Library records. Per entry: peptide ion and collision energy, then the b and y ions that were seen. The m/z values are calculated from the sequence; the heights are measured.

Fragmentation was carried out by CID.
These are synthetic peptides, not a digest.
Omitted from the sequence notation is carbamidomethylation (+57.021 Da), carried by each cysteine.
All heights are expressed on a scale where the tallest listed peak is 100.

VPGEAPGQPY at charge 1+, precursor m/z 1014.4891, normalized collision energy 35
454.23 3% b5
561.27 49% y5
608.30 2% b7
632.30 14% y6
736.36 100% b8
818.37 3% y8
833.42 3% b9
915.42 9% y9

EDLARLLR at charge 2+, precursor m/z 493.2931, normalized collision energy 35
175.12 13% y1
245.08 4% b2
279.20 2% y4++
314.72 3% y5++
358.16 2% b3
371.26 100% y6++
401.29 2% y3
429.20 9% b4
557.39 2% y4
585.30 1% b5
628.43 2% y5
811.47 8% b7

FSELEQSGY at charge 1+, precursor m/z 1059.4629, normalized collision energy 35
326.13 6% y3
364.15 6% b3
454.19 34% y4
477.23 13% b4
583.24 17% y5
606.28 36% b5
696.32 25% y6
734.34 82% b6
821.37 100% b7
825.36 20% y7
878.39 82% b8
912.39 3% y8